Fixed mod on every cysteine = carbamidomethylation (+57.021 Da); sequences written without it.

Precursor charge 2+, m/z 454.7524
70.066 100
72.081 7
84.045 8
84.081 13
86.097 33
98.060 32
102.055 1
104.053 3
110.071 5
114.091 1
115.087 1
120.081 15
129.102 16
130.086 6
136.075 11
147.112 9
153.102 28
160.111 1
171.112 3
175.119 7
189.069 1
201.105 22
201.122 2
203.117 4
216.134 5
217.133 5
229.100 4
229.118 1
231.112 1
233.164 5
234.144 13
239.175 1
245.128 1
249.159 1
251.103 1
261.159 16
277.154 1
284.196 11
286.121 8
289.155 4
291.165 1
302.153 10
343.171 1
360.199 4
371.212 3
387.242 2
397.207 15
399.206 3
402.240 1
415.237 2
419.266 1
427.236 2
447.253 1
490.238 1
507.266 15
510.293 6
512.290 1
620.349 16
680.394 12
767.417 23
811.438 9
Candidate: PMGLLYSK, probability 90%
Mods: none
Matched intensity: 60%
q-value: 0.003
Protein: Serotransferrin (TF, Q29443)
Observed mass: 907.490 Da
Peptide ends: one end was not made by the enzyme
Residues the ladder does not order: none
Peak annotations: 70.07 is immonium P; 84.08 is immonium K-NH3; 86.10 is immonium L/I; 104.05 is immonium M; 129.10 is y1-H2O+; 130.09 is y1-NH3+; 136.08 is immonium Y; 147.11 is y1+; 171.11 is internal GL; 189.07 is internal MG; 201.11 is a2+; 216.13 is y2-H2O+; 229.10 is b2+; 234.14 is y2+; 249.16 is internal LY-CO; 251.10 is internal YS; 277.15 is internal LY; 284.20 is internal GLL; 286.12 is b3+; 302.15 is internal MGL; 371.21 is a4+; 397.21 is y3+; 399.21 is b4+; 415.24 is internal MGLL; 510.29 is y4+; 512.29 is b5+; 680.39 is y6+; 811.44 is y7+

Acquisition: Species in the dataset: Aedes aegypti and Dengue virus. Proteolytic enzyme: trypsin.